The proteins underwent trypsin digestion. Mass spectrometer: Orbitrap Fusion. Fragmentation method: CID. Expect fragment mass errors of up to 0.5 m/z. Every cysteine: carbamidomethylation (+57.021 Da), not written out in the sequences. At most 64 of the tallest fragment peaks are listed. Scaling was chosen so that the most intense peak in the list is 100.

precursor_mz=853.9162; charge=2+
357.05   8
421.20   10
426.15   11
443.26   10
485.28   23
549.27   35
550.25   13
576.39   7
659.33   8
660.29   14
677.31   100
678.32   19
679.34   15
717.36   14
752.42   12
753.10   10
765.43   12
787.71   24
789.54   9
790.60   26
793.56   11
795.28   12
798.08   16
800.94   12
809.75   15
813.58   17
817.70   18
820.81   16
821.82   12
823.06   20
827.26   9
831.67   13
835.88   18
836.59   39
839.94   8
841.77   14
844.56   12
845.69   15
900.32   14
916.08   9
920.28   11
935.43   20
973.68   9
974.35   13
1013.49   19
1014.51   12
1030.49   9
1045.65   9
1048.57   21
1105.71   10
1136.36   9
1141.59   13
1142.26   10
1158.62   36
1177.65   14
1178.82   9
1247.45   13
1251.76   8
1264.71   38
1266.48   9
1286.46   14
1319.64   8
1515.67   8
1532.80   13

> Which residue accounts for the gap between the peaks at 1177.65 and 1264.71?
That is a gap of 87.06, so it matches serine (S) (residue mass 87.03).

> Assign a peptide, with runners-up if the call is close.
ANSGLSEEEIQQM[+15.9949]VR
Estimated probability: 0.99
Lower-ranked matches: none in contention

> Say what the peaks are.
  677.31 y5
  1264.71 y10
  1158.62 b11
  549.27 y4
  790.60 y6
  1048.57 y8
  678.32 y5 iso1
  1013.49 b10-NH3
  1177.65 y9
  1286.46 b12
  660.29 y5-NH3
  550.25 y4 iso1
  1141.59 b11-NH3
  1532.80 b14
  1014.51 b10-NH3 iso1
  426.15 b5-NH3
  443.26 b5
  421.20 y3
  1030.49 b10
  1178.82 y9 iso1
  1515.67 b14-NH3
  659.33 b7